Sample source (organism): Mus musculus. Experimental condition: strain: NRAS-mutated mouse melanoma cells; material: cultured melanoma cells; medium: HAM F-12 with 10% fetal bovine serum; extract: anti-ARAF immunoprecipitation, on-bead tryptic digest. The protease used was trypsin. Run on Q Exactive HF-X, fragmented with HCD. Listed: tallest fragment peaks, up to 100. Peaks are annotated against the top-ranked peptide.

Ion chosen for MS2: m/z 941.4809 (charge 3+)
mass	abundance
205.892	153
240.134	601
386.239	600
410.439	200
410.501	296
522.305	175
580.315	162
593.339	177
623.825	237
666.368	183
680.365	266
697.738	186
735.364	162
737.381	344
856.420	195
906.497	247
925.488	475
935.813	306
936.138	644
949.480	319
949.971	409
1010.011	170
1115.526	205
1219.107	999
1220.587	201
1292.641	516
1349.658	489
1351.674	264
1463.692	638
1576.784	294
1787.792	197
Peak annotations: {"y23^2": 1219.11, "y14": 1463.69, "b2-H2O": 240.13, "b3": 386.24, "y12": 1292.64, "y13": 1349.66, "b8": 925.49, "b18-H2O^2": 949.97, "b13^2": 737.38, "y18^2": 949.48, "precursor-NH3^3": 935.81, "y15": 1576.78, "b12^2": 680.37, "y8": 906.50, "b11^2": 623.83, "y5": 593.34, "y4": 522.31}
Candidates, best first:
  KEKPELAEPSHLNGPSSDLEAAFLSR (0.90)
Molecular formula: C123H196N34O42 | Error: -1.3 ppm | Bonds covered: 9 of 25 | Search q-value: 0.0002 | Taxon: Mus musculus | Precursor neutral mass: 2821.421 Da